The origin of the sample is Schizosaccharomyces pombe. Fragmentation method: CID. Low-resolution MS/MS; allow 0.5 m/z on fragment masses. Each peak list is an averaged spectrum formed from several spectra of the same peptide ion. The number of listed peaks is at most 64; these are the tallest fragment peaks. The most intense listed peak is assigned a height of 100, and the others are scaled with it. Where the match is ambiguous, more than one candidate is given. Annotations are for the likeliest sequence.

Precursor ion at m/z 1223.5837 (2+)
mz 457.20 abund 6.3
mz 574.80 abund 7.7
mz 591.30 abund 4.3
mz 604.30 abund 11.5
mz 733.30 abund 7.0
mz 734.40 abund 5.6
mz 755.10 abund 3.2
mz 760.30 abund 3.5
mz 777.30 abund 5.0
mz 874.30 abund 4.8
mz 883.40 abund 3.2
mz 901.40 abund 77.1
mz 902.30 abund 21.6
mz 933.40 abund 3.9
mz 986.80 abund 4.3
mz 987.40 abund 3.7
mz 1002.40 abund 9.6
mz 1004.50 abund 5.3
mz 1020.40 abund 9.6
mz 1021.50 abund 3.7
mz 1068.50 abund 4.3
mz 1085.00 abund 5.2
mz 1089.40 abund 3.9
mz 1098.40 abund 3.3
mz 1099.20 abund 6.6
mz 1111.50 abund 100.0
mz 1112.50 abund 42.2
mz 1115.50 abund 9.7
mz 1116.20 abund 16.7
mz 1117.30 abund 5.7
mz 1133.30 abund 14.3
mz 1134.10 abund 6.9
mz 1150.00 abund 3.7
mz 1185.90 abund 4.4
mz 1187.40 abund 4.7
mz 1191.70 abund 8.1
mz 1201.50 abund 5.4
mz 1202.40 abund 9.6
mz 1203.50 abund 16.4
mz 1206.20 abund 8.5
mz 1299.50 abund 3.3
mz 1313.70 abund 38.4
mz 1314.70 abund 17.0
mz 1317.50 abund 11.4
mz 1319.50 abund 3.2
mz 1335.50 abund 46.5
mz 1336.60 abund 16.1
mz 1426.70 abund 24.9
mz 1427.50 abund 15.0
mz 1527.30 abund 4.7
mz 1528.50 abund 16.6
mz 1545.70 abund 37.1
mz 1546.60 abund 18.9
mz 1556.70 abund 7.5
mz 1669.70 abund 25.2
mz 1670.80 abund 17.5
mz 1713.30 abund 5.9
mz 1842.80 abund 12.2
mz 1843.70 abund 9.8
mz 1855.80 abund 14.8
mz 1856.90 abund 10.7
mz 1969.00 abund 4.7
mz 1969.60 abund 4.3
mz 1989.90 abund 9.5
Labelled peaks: y(3)+ 457.20, y(4)+ 604.30, y(5)+ 733.30, y(7)+ 901.40, y(9)+ 1111.50, y(11)+ 1313.70, y(12)+ 1426.70, y(14)+ 1669.70, y(15)+ 1855.80, y(16)+ 1969.00, y(18)++ 1085.00, b(5)+ 591.30, b(6)+ 777.30, b(8)+ 1020.40, b(11)+ 1335.50, b(13)+ 1545.70, b(16)+ 1842.80, b(17)+ 1989.90, y(7)-H2O+ 883.40, b(6)-NH3+ 760.30, b(7)-NH3+ 874.30, b(8)-H2O+ 1002.40, b(9)-H2O+ 1115.50, b(10)-H2O+ 1202.40, b(10)-NH3+ 1203.50, b(11)-H2O+ 1317.50, b(9)+ or y(19)-H2O++ 1133.30, y(7)+ M+1 902.30, b(8)+ M+1 1021.50, y(9)+ M+1 1112.50, y(11)+ M+1 1314.70, b(11)+ M+1 1336.60, y(12)+ M+1 1427.50, b(13)+ M+1 1546.60, y(14)+ M+1 1670.80, b(16)+ M+1 1843.70, y(15)+ M+1 1856.90
Sequence: YNAELWNELSDPLPAEFYFK, probability 99%
Modifications: none
Chemical formula: C117H160N24O34
Bonds covered: 11 of 19
From protein: Large ribosomal subunit protein mL46 (mrpl17, O94398)
Order not fixed by the main ion series: Y1-N2, A3-E4, N7-E8, S10-D11, P12-L13, P14-A15, Y18-K20